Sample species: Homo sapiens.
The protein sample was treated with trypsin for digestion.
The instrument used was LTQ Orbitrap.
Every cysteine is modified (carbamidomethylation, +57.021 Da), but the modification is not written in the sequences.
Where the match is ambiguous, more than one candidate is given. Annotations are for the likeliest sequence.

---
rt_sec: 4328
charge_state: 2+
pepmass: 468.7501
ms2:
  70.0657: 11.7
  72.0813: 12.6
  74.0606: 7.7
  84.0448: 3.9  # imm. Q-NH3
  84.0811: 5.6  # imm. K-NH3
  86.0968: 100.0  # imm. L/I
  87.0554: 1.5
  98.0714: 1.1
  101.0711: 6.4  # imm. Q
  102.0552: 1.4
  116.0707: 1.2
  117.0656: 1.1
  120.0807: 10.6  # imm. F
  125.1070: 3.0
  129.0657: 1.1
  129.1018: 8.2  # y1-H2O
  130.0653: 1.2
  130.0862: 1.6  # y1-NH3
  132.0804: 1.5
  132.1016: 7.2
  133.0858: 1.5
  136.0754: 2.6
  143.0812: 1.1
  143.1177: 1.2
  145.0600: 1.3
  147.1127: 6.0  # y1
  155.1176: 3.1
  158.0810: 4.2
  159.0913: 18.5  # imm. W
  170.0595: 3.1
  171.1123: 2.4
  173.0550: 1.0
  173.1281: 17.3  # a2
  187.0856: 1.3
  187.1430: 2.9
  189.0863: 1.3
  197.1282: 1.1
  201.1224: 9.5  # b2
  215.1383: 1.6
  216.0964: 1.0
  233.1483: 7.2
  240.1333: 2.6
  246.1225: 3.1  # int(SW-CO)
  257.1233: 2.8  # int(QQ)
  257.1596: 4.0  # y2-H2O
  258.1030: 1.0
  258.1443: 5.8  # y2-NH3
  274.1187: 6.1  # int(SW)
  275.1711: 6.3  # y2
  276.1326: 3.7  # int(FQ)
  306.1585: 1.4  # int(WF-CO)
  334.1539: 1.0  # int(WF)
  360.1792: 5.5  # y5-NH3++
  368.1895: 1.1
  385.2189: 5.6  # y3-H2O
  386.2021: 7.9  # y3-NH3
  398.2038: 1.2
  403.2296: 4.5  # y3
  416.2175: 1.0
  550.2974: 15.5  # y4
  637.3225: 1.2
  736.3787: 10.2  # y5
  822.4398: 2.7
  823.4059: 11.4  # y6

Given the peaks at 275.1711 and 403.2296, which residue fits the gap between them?
The peaks are 128.0585 apart, matching glutamine (Q) with residue mass 128.0586.

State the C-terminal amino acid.
Lysine, K.

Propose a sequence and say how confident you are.
LSWFQQK, 99%